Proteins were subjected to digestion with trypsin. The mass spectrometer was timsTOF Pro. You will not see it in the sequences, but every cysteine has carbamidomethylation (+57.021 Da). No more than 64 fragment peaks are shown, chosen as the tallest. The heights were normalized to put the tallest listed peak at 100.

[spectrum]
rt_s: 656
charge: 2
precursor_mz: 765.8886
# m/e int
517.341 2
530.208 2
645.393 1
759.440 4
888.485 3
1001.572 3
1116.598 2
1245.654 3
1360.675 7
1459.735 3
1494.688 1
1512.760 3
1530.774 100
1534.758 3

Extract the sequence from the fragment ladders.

Taking the precursor at m/z 765.8886 with its charge of 2+, we get a neutral mass of 1529.763 Da.

y ladder (C-terminus first), start = water + proton (19.018):
y? 517.341: +498.323 = residues left unassigned
y? 645.393: +128.052 = Q
y? 759.440: +114.047 = N
y? 888.485: +129.045 = E
y? 1001.572: +113.087 = L/I
y? 1116.598: +115.026 = D
y? 1245.654: +129.056 = E
y? 1360.675: +115.021 = D
y? 1459.735: +99.060 = V
Subtracting the last y ion from MH+: 71.03 = A

The steps fix AVDEDLENQ[gap 498.323], where a mass stands for residues that they leave open. L stands for leucine or isoleucine, which have the same mass.

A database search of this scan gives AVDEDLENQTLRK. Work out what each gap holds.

498.323 = TLRK (calculated 498.328)
Peptide mass: 1529.769 Da (calculated).

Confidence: 99%
Annotated peaks: 517.341 [y4], 530.208 [b5], 645.393 [y5], 759.440 [y6], 888.485 [y7], 1001.572 [y8], 1116.598 [y9], 1245.654 [y10], 1360.675 [y11], 1459.735 [y12], 1530.774 [prec]